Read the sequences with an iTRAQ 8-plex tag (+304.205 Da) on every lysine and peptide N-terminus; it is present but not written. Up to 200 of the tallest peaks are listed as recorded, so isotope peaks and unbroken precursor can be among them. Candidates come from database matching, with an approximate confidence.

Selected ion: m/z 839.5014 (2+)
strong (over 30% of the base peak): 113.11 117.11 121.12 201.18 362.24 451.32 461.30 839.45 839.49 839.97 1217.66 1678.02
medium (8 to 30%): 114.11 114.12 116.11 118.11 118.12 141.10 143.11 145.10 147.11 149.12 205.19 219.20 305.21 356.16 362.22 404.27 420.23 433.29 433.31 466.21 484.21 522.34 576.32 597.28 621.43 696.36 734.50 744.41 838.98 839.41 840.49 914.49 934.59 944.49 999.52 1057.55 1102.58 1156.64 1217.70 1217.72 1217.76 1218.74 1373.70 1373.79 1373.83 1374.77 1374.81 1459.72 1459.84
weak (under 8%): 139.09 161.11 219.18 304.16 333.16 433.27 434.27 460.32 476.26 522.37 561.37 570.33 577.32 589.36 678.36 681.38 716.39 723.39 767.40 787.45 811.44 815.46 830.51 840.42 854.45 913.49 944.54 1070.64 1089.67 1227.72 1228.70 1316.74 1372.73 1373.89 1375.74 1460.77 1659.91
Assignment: GVPGEAELVAK - very strong
Mods: only the fixed ones
Elemental formula: C61[13C]14H128N18[15N]2O22
Mass error: -2.4 ppm
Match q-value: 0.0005
Organism: Thermococcus eurythermalis
Observed mass: 1676.988 Da
Order not shown by the fragments: P3-E5
Peaks accounted for:
reporter: 113.11
reporter: 114.11
reporter: 114.12
reporter: 116.11
reporter: 117.11
reporter: 118.11
reporter: 118.12
reporter: 121.12
cleaved tag: 305.21
b1: 362.24
a2: 433.31
y1: 451.32
b2: 461.30
int(PGEAE): 484.21
y2: 522.34
int(PGEAEL): 597.28
y3: 621.43
y4: 734.50
b5: 744.41
a6: 787.45
b6: 815.46
precursor-H2O^2: 830.51
y6: 934.59
b7: 944.49
b8: 1057.55
b9: 1156.64
y9: 1217.70
b10: 1227.72
y10: 1316.74

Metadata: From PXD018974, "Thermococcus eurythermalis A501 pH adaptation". The sample is from Thermococcus eurythermalis. Sample conditions: strain: A501; material: cells; medium: Thermococcales rich medium; time: mid-exponential phase; mixed conditions: pH 4, pH 7 (control), pH 9; genome: CP008887-CP008888. Enzyme used for proteolysis: trypsin. Which instrument? TripleTOF 5600.